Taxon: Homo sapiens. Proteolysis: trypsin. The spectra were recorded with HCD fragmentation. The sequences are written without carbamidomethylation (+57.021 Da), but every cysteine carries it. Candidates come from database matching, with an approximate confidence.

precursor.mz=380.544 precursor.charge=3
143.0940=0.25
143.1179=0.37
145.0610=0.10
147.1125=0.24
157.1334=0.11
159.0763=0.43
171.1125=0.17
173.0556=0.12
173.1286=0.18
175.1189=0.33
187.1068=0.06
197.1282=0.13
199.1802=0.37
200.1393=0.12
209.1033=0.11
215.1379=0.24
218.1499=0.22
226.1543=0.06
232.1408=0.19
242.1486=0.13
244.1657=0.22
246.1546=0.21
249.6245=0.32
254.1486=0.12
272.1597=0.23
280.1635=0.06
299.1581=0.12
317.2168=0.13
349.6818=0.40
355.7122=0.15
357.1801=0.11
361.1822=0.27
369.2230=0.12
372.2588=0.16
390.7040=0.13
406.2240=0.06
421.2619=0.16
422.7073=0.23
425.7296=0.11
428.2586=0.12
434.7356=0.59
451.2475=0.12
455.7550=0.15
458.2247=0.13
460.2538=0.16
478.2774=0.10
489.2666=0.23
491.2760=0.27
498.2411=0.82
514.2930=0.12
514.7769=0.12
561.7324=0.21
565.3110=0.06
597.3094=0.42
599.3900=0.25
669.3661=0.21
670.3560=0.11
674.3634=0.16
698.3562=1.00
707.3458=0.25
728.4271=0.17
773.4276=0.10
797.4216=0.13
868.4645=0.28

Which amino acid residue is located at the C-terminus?
R, that is, arginine.

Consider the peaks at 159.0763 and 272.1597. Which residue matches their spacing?
That is a gap of 113.0834, so it matches leucine or isoleucine (L/I) (residue mass 113.0841).

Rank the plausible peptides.
SALGITVHQ[Deamidated]GR - 99%

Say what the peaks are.
ion	m/z
int(LG-28)	143.1179
b2	159.0763
int(LG)	171.1125
y1	175.1189
int(IT-18)	197.1282
int(IT)	215.1379
y2	232.1408
int(ALG)	242.1486
a3	244.1657
y4^2	249.6245
b3-18	254.1486
b3	272.1597
y5^2	299.1581
y6^2	349.6818
y3	361.1822
y7^2	406.2240
y8-18^2	425.7296
y8^2	434.7356
y9^2	491.2760
y4	498.2411
y5	597.3094
y6	698.3562
y8	868.4645

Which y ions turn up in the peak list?
y1, y2, y3, y4, y5, y6, y7, y8 and y9.

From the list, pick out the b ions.
b2 and b3.

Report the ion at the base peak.
Assignment for m/z 698.3562: y6, i.e. the last 6 residues (TVHQGR), charge 1+.